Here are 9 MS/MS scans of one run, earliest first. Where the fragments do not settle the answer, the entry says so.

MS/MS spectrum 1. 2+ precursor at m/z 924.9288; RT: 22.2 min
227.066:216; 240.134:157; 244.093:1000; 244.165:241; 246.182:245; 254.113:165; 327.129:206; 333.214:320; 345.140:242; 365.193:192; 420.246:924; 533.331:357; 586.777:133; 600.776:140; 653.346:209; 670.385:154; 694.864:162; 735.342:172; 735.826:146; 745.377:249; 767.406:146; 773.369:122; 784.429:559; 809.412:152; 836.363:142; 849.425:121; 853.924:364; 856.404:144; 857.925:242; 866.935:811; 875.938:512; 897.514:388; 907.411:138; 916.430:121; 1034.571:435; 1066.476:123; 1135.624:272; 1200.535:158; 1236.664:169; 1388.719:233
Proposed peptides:
1) DQTTS[Phospho]TTHINHISSVK | highly likely, 90%
2) DQTT[Phospho]STTHINHISSVK | less likely, 5%
The site of the modification is ambiguous.
What each peak is under the best match:
227.066:216 b2-17; 240.134:157 n/a; 244.093:1000 b2; 244.165:241 n/a; 246.182:245 y2; 254.113:165 n/a; 327.129:206 b3-18; 333.214:320 y3; 345.140:242 b3; 365.193:192 HIN internal; 420.246:924 y4; 533.331:357 y5; 586.777:133 n/a; 600.776:140 n/a; 653.346:209 y12-98^2; 670.385:154 y6; 694.864:162 n/a; 735.342:172 n/a; 735.826:146 n/a; 745.377:249 n/a; 767.406:146 y7-17; 773.369:122 n/a; 784.429:559 y7; 809.412:152 n/a; 836.363:142 n/a; 849.425:121 n/a; 853.924:364 n/a; 856.404:144 n/a; 857.925:242 n/a; 866.935:811 n/a; 875.938:512 precursor-98^2; 897.514:388 y8; 907.411:138 n/a; 916.430:121 precursor-17^2; 1034.571:435 y9; 1066.476:123 n/a; 1135.624:272 y10; 1200.535:158 n/a; 1236.664:169 y11; 1388.719:233 n/a

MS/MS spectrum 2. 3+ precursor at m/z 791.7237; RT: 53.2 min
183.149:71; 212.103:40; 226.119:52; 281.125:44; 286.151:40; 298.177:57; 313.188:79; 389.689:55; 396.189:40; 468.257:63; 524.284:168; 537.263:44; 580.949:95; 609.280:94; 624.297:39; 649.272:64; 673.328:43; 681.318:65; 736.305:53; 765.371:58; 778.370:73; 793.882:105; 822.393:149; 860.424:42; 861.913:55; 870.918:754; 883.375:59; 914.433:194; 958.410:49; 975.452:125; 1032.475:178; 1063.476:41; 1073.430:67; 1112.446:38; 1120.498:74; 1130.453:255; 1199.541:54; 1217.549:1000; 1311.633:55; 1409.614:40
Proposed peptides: unidentified

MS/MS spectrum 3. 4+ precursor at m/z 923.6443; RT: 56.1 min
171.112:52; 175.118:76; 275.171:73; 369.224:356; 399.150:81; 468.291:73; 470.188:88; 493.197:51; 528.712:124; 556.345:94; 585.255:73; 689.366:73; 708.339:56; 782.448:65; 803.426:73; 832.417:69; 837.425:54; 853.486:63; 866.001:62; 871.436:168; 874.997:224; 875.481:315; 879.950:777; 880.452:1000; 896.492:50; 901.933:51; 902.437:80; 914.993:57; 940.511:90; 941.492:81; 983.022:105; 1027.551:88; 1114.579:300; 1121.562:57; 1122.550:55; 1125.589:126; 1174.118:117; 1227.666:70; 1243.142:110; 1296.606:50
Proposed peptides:
1) [Acetyl]-AESSAATQS[Phospho]PSVSSSSSGAEPSALGGGGGS[Phospho]PGAC[Carbamidomethyl]PALGAK | less likely, 20%
2) [Acetyl]-AESS[Phospho]AATQSPSVSSSSSGAEPSALGGGGGS[Phospho]PGAC[Carbamidomethyl]PALGAK | less likely, 10%
3) anything else | more likely than not, 70%
The site of the modification is ambiguous.
What each peak is under the best match:
171.112:52 n/a; 175.118:76 n/a; 275.171:73 y3; 369.224:356 n/a; 399.150:81 b4-18; 468.291:73 n/a; 470.188:88 b5-18; 493.197:51 n/a; 528.712:124 n/a; 556.345:94 y6; 585.255:73 n/a; 689.366:73 n/a; 708.339:56 n/a; 782.448:65 n/a; 803.426:73 n/a; 832.417:69 y20-98^2; 837.425:54 n/a; 853.486:63 n/a; 866.001:62 n/a; 871.436:168 n/a; 874.997:224 n/a; 875.481:315 n/a; 879.950:777 n/a; 880.452:1000 n/a; 896.492:50 n/a; 901.933:51 n/a; 902.437:80 n/a; 914.993:57 n/a; 940.511:90 n/a; 941.492:81 y10; 983.022:105 n/a; 1027.551:88 n/a; 1114.579:300 n/a; 1121.562:57 n/a; 1122.550:55 n/a; 1125.589:126 n/a; 1174.118:117 n/a; 1227.666:70 n/a; 1243.142:110 n/a; 1296.606:50 n/a

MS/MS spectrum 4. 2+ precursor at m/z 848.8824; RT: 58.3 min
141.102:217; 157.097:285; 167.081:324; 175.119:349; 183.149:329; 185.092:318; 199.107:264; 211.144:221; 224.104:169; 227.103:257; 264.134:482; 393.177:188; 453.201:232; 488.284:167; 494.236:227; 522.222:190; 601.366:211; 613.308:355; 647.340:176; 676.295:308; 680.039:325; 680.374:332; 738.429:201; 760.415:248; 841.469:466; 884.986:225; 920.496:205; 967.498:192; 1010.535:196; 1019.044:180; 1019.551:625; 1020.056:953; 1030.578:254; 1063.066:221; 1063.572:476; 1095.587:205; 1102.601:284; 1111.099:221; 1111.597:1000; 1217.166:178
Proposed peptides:
1) SPPGYGSRRDGGAS[Phospho]PR | less likely, 20%
2) S[Phospho]PPGYGSRRDGGASPR | less likely, 10%
3) SPPGYGS[Phospho]RRDGGASPR | less likely, 5%
4) anything else | more likely than not, 65%
The site of the modification is ambiguous.
What each peak is under the best match:
141.102:217 n/a; 157.097:285 a2; 167.081:324 b2-18; 175.119:349 y1; 183.149:329 n/a; 185.092:318 b2; 199.107:264 n/a; 211.144:221 n/a; 224.104:169 n/a; 227.103:257 n/a; 264.134:482 b3-18; 393.177:188 b8-17^2; 453.201:232 n/a; 488.284:167 n/a; 494.236:227 n/a; 522.222:190 n/a; 601.366:211 n/a; 613.308:355 n/a; 647.340:176 n/a; 676.295:308 n/a; 680.039:325 n/a; 680.374:332 n/a; 738.429:201 n/a; 760.415:248 n/a; 841.469:466 n/a; 884.986:225 n/a; 920.496:205 n/a; 967.498:192 n/a; 1010.535:196 n/a; 1019.044:180 n/a; 1019.551:625 n/a; 1020.056:953 n/a; 1030.578:254 n/a; 1063.066:221 n/a; 1063.572:476 n/a; 1095.587:205 n/a; 1102.601:284 n/a; 1111.099:221 n/a; 1111.597:1000 n/a; 1217.166:178 n/a

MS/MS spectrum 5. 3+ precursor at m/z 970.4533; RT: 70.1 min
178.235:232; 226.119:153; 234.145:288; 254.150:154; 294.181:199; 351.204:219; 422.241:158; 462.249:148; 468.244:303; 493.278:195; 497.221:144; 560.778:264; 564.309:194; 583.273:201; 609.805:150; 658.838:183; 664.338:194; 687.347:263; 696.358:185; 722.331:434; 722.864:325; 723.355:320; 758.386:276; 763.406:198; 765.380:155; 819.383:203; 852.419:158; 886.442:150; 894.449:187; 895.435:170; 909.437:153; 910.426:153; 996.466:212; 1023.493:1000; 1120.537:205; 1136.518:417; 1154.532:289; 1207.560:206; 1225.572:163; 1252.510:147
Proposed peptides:
1) TSLPQHVMEPPVGAAAAGTSGSS[Phospho]LDSFSK | more likely than not, 70%
2) TSLPQHVMEPPVGAAAAGTSGS[Phospho]SLDSFSK | less likely, 25%
The site of the modification is ambiguous.
What each peak is under the best match:
178.235:232 n/a; 226.119:153 PQ internal; 234.145:288 y2; 254.150:154 PVG internal; 294.181:199 PPV internal; 351.204:219 PPVG internal; 422.241:158 PPVGA internal; 462.249:148 PQHV internal; 468.244:303 y4; 493.278:195 PPVGAA internal; 497.221:144 HVME internal; 560.778:264 b10^2; 564.309:194 n/a; 583.273:201 y5; 609.805:150 n/a; 658.838:183 b12^2; 664.338:194 b6; 687.347:263 b13^2; 696.358:185 y6; 722.331:434 PQHVME internal; 722.864:325 b14^2; 723.355:320 n/a; 758.386:276 b15^2; 763.406:198 b7; 765.380:155 y7-98; 819.383:203 n/a; 852.419:158 y8-98; 886.442:150 n/a; 894.449:187 b8; 895.435:170 n/a; 909.437:153 y9-98; 910.426:153 n/a; 996.466:212 y10-98; 1023.493:1000 b9; 1120.537:205 b10; 1136.518:417 n/a; 1154.532:289 y12-98; 1207.560:206 n/a; 1225.572:163 y13-98; 1252.510:147 y12

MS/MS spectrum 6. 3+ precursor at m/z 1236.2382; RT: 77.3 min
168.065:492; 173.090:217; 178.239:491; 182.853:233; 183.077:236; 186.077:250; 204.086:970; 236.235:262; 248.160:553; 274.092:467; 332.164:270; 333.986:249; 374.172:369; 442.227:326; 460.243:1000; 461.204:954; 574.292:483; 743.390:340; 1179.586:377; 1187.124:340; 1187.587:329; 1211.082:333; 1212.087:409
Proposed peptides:
1) SPFEIIS[Phospho]PPAS[Phospho]PPEM[Oxidation]TGQRVPSAPGQESPVPDTK | about even, 50%
2) anything else | about even, 50%
What each peak is:
168.065:492 n/a; 173.090:217 y3-18^2; 178.239:491 n/a; 182.853:233 n/a; 183.077:236 n/a; 186.077:250 n/a; 204.086:970 n/a; 236.235:262 n/a; 248.160:553 y2; 274.092:467 n/a; 332.164:270 b3; 333.986:249 n/a; 374.172:369 PFE internal; 442.227:326 y4-18; 460.243:1000 y4; 461.204:954 b4; 574.292:483 b5; 743.390:340 y7; 1179.586:377 n/a; 1187.124:340 n/a; 1187.587:329 n/a; 1211.082:333 y23^2; 1212.087:409 n/a

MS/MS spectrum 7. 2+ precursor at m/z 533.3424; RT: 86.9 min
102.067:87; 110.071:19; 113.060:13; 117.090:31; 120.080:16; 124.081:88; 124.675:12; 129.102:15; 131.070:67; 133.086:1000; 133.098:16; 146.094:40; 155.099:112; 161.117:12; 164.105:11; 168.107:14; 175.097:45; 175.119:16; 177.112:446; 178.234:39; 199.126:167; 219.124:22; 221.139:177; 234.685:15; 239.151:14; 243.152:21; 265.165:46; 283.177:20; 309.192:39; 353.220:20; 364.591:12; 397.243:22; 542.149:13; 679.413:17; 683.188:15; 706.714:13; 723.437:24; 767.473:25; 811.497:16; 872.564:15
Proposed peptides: not identified

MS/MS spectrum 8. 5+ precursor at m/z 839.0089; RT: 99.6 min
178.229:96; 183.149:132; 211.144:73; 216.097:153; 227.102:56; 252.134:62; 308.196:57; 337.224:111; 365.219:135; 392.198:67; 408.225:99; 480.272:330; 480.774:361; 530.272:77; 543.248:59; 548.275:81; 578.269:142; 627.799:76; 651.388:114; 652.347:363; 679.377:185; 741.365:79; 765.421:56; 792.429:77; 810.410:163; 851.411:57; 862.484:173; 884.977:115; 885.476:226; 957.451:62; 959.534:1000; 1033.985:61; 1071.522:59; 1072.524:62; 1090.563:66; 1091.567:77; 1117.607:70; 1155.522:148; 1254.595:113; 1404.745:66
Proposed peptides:
1) SQQQKPEEEAVSSSQS[Phospho]PTATEIPGPLGSGLMPPLPFFNK | about even, 50%
2) SQQQKPEEEAVSS[Phospho]SQSPTATEIPGPLGSGLMPPLPFFNK | less likely, 10%
3) SQQQKPEEEAVSSS[Phospho]QSPTATEIPGPLGSGLMPPLPFFNK | less likely, 10%
4) SQQQKPEEEAVS[Phospho]SSQSPTATEIPGPLGSGLMPPLPFFNK | less likely, 5%
5) anything else | less likely, 25%
The site of the modification is ambiguous.
What each peak is under the best match:
178.229:96 n/a; 183.149:132 IP-28 internal; 211.144:73 IP internal; 216.097:153 b2; 227.102:56 PE internal; 252.134:62 PGP internal; 308.196:57 PPL internal; 337.224:111 n/a; 365.219:135 IPGP internal; 392.198:67 PFF internal; 408.225:99 y3; 480.272:330 y8^2; 480.774:361 y8^2 M+1; 530.272:77 n/a; 543.248:59 n/a; 548.275:81 n/a; 578.269:142 b10^2; 627.799:76 b11^2; 651.388:114 n/a; 652.347:363 y5; 679.377:185 n/a; 741.365:79 n/a; 765.421:56 y6; 792.429:77 n/a; 810.410:163 n/a; 851.411:57 n/a; 862.484:173 y7; 884.977:115 y17^2; 885.476:226 y17^2 M+1; 957.451:62 n/a; 959.534:1000 y8; 1033.985:61 n/a; 1071.522:59 n/a; 1072.524:62 n/a; 1090.563:66 y9; 1091.567:77 y9 M+1; 1117.607:70 n/a; 1155.522:148 b10; 1254.595:113 b11; 1404.745:66 y13

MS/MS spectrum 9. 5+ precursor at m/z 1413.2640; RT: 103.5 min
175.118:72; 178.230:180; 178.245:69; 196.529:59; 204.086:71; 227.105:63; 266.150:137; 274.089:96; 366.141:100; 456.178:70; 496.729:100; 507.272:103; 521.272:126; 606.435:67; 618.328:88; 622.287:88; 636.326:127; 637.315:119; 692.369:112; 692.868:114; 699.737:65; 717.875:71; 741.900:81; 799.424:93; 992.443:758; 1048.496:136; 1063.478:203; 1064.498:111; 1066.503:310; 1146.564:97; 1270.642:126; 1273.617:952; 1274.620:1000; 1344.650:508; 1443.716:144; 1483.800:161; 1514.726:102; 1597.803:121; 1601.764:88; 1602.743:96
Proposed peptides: no confident match

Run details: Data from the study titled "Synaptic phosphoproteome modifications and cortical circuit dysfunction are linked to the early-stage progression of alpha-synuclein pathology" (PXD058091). Species of origin: Mus musculus. Recorded for this sample: strain: C57; material: sensorimotor cortex homogenate; treatment: monomeric alpha-synuclein (control); time: 3 months post-injection; extract: phosphopeptide enrichment (PolyMAC). Proteins were subjected to digestion with trypsin. Peptides were fragmented with HCD and the spectra were recorded on Orbitrap Fusion Lumos.